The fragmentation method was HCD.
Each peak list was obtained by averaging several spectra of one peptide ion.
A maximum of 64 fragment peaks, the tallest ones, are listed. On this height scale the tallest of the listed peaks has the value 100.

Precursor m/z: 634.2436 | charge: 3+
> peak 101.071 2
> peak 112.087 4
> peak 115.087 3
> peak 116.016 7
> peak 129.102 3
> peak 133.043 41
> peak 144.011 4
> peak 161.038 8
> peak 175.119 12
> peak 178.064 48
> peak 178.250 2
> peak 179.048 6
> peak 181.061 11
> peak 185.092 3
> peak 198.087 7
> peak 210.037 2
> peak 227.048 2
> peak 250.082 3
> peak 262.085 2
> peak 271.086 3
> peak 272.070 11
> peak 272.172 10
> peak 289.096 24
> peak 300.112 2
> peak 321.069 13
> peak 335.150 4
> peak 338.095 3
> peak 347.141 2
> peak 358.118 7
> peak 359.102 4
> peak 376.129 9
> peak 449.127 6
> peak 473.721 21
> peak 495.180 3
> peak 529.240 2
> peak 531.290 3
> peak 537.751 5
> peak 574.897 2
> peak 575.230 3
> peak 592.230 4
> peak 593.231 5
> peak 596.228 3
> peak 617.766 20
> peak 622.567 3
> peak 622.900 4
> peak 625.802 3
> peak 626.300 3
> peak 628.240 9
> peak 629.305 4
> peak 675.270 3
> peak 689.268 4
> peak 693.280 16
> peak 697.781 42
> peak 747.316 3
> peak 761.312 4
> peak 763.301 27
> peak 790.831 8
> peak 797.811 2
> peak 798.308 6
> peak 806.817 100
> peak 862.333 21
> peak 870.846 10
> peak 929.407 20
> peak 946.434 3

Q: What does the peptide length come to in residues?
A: 14 residues.

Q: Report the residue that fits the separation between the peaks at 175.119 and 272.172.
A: The gap amounts to 97.053; the matching residue is proline (P) at residue mass 97.053.

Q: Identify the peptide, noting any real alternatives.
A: C[Carbamidomethyl]QSMC[Carbamidomethyl]C[Carbamidomethyl]QPTC[Carbamidomethyl]C[Carbamidomethyl]RPR
Match confidence: 0.99

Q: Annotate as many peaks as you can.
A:
175.119 → y1
272.172 → y2
946.434 → y7
473.721 → y7^2
537.751 → y8^2
617.766 → y9^2
697.781 → y10^2
763.301 → y11^2
806.817 → y12^2
870.846 → y13^2
289.096 → b2
376.129 → b3
929.407 → y7-17
529.240 → y8-17^2
689.268 → y10-17^2
797.811 → y12-18^2
798.308 → y12-17^2
862.333 → y13-17^2
271.086 → b2-18
272.070 → b2-17
358.118 → b3-18
359.102 → b3-17
133.043 → a1
628.240 → precursor-18^3
262.085 → int. TC[Carbamidomethyl]
321.069 → int. C[Carbamidomethyl]C[Carbamidomethyl]
347.141 → int. QSM
449.127 → int. C[Carbamidomethyl]C[Carbamidomethyl]Q
675.270 → int. PTC[Carbamidomethyl]C[Carbamidomethyl]R
101.071 → imm Q
112.087 → imm R-17

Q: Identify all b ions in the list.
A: b2 and b3.

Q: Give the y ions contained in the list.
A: y1, y2, y7, y8, y9, y10, y11, y12 and y13.